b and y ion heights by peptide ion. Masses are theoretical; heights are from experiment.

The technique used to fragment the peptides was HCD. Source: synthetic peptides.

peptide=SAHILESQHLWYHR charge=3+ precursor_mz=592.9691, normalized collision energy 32
[
• 175.119 → 299 "y1"
• 296.135 → 714 "b3"
• 312.178 → 82 "y2"
• 409.219 → 193 "b4"
• 456.235 → 103 "y6^2+"
• 475.241 → 352 "y3"
• 502.251 → 211 "b9^2+"
• 563.781 → 199 "y8^2+"
• 628.302 → 79 "y9^2+"
• 651.346 → 187 "b6"
• 661.320 → 1000 "y4"
• 684.844 → 651 "y10^2+"
• 741.386 → 378 "y11^2+"
• 774.405 → 590 "y5"
• 809.916 → 106 "y12^2+"
• 866.437 → 82 "b8"
• 911.464 → 318 "y6"
• 1039.522 → 67 "y7"
]

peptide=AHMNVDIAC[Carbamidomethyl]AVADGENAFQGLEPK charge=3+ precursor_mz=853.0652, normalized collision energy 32
[
• 147.113 → 203 "y1"
• 187.108 → 31 "y3^2+"
• 209.103 → 78 "b2"
• 244.166 → 1000 "y2"
• 340.144 → 64 "b3"
• 373.208 → 70 "y3"
• 391.187 → 126 "b7^2+"
• 426.705 → 219 "b8^2+"
• 454.187 → 45 "b4"
• 506.721 → 73 "b9^2+"
• 542.239 → 75 "b10^2+"
• 543.314 → 307 "y5"
• 553.255 → 199 "b5"
• 668.282 → 459 "b6"
• 671.372 → 150 "y6"
• 781.366 → 647 "b7"
• 818.441 → 322 "y7"
• 870.377 → 60 "b17^2+"
• 889.478 → 273 "y8"
• 1003.521 → 330 "y9"
• 1012.434 → 199 "b9"
• 1083.471 → 635 "b10"
• 1182.539 → 263 "b11"
• 1189.585 → 251 "y11"
• 1304.612 → 375 "y12"
• 1375.649 → 389 "y13"
]

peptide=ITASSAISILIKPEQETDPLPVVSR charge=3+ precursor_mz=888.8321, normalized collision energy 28
[
• 175.119 → 243 "y1"
• 215.139 → 464 "b2"
• 286.176 → 100 "b3"
• 531.277 → 315 "b6"
• 557.341 → 251 "y5"
• 644.361 → 105 "b7"
• 733.878 → 317 "y13^2+"
• 767.477 → 829 "y7"
• 797.925 → 563 "y14^2+"
• 854.467 → 507 "y15^2+"
• 911.009 → 603 "y16^2+"
• 967.552 → 422 "y17^2+"
• 1011.068 → 1000 "y18^2+"
• 1190.160 → 238 "y22^2+"
• 1225.679 → 337 "y23^2+"
• 1466.749 → 446 "y13"
]

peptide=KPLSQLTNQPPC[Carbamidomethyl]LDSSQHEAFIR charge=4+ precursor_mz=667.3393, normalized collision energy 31
[
• 175.119 → 71 "y1"
• 226.155 → 36 "b2"
• 258.142 → 9 "y6^3+"
• 288.203 → 30 "y2"
• 339.239 → 32 "b3"
• 384.734 → 57 "b7^2+"
• 386.709 → 43 "y6^2+"
• 435.271 → 35 "y3"
• 441.756 → 64 "b8^2+"
• 494.254 → 10 "y8^2+"
• 505.785 → 90 "b9^2+"
• 506.309 → 121 "y4"
• 520.581 → 89 "y13^3+"
• 537.770 → 53 "y9^2+"
• 552.931 → 567 "y14^3+"
• 554.330 → 121 "b5"
• 595.283 → 59 "y10^2+"
• 635.351 → 102 "y5"
• 651.826 → 76 "y11^2+"
• 731.841 → 136 "y12^2+"
• 768.461 → 134 "b7"
• 772.410 → 101 "y6"
• 780.367 → 630 "y13^2+"
• 814.401 → 9 "y21^3+"
• 828.894 → 1000 "y14^2+"
• 882.504 → 128 "b8"
• 883.941 → 23 "b16^2+"
• 900.469 → 29 "y7"
• 987.501 → 37 "y8"
• 1010.563 → 191 "b9"
• 1074.533 → 84 "y9"
• 1189.560 → 73 "y10"
• 1302.644 → 49 "y11"
• 1462.674 → 21 "y12"
• 1559.727 → 23 "y13"
]

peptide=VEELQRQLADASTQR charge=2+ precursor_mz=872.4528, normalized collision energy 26
[
• 175.119 → 96 "y1"
• 562.294 → 1000 "y5"
• 677.321 → 23 "y6"
• 693.876 → 173 "y12^2+"
• 748.358 → 31 "y7"
• 755.405 → 67 "b6"
• 758.397 → 482 "y13^2+"
• 861.442 → 22 "y8"
• 989.501 → 35 "y9"
• 996.547 → 35 "b8"
• 1067.584 → 34 "b9"
• 1182.611 → 786 "b10"
• 1253.648 → 36 "b11"
]

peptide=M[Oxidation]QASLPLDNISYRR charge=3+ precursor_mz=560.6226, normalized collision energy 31
[
• 175.119 → 82 "y1"
• 276.101 → 168 "b2"
• 291.161 → 5 "y4^2+"
• 347.138 → 110 "b3"
• 404.725 → 334 "y6^2+"
• 434.170 → 17 "b4"
• 462.238 → 30 "y7^2+"
• 494.283 → 4 "y3"
• 518.780 → 29 "y8^2+"
• 547.254 → 14 "b5"
• 567.307 → 835 "y9^2+"
• 581.315 → 24 "y4"
• 623.849 → 168 "y10^2+"
• 667.365 → 760 "y11^2+"
• 702.883 → 1000 "y12^2+"
• 757.391 → 25 "b7"
• 766.913 → 109 "y13^2+"
• 808.442 → 35 "y6"
• 923.469 → 9 "y7"
• 1036.553 → 6 "y8"
• 1133.606 → 11 "y9"
]

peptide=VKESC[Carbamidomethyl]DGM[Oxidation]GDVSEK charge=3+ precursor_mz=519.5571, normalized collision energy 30
[
• 147.113 → 102 "y1"
• 228.171 → 134 "b2"
• 357.213 → 61 "b3"
• 360.155 → 68 "b6^2+"
• 363.187 → 208 "y3"
• 388.666 → 81 "b7^2+"
• 391.173 → 140 "y7^2+"
• 419.684 → 56 "y8^2+"
• 462.184 → 53 "b8^2+"
• 462.256 → 220 "y4"
• 477.198 → 42 "y9^2+"
• 548.208 → 57 "b10^2+"
• 577.283 → 88 "y5"
• 604.276 → 80 "b5"
• 634.304 → 1000 "y6"
• 719.303 → 64 "b6"
• 729.298 → 203 "y13^2+"
• 776.324 → 234 "b7"
• 781.340 → 103 "y7"
• 838.361 → 85 "y8"
• 953.388 → 62 "y9"
]

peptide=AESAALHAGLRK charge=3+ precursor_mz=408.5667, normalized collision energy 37
[
• 147.113 → 32 "y1"
• 201.087 → 344 "b2"
• 272.682 → 6 "y5^2+"
• 288.119 → 76 "b3"
• 303.214 → 41 "y2"
• 341.211 → 814 "y6^2+"
• 359.156 → 27 "b4"
• 397.753 → 126 "y7^2+"
• 433.272 → 119 "y8^2+"
• 468.791 → 75 "y9^2+"
• 473.319 → 435 "y4"
• 512.307 → 89 "y10^2+"
• 544.357 → 1000 "y5"
• 576.828 → 8 "y11^2+"
• 681.415 → 687 "y6"
• 794.500 → 165 "y7"
• 865.537 → 104 "y8"
• 936.574 → 16 "y9"
• 1023.606 → 5 "y10"
]

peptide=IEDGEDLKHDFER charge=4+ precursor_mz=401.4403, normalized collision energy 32
[
• 175.119 → 318 "y1"
• 226.119 → 17 "y3^2+"
• 235.110 → 42 "y5^3+"
• 243.134 → 78 "b2"
• 283.632 → 7 "y4^2+"
• 304.162 → 151 "y2"
• 315.503 → 112 "y7^3+"
• 352.162 → 666 "y5^2+"
• 353.845 → 31 "y8^3+"
• 358.161 → 20 "b3"
• 396.860 → 14 "y9^3+"
• 415.182 → 41 "b4"
• 415.867 → 146 "y10^3+"
• 416.209 → 452 "y6^2+"
• 451.230 → 587 "y3"
• 454.209 → 67 "y11^3+"
• 472.751 → 357 "y7^2+"
• 530.265 → 465 "y8^2+"
• 544.225 → 5 "b5"
• 566.257 → 729 "y4"
• 594.786 → 100 "y9^2+"
• 623.297 → 403 "y10^2+"
• 680.810 → 146 "y11^2+"
• 703.316 → 1000 "y5"
• 831.411 → 183 "y6"
• 944.495 → 23 "y7"
• 1059.522 → 24 "y8"
]

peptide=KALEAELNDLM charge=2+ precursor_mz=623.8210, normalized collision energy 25
[
• 150.058 → 437 "y1"
• 200.139 → 12 "b2"
• 263.142 → 172 "y2"
• 313.223 → 52 "b3"
• 378.169 → 24 "y3"
• 378.219 → 11 "b7^2+"
• 435.240 → 43 "b8^2+"
• 442.266 → 93 "b4"
• 492.212 → 23 "y4"
• 492.753 → 622 "b9^2+"
• 513.303 → 96 "b5"
• 549.295 → 151 "b10^2+"
• 605.296 → 39 "y5"
• 642.346 → 140 "b6"
• 734.339 → 21 "y6"
• 755.430 → 146 "b7"
• 805.376 → 20 "y7"
• 869.473 → 85 "b8"
• 934.419 → 11 "y8"
• 984.500 → 1000 "b9"
• 1097.584 → 373 "b10"
]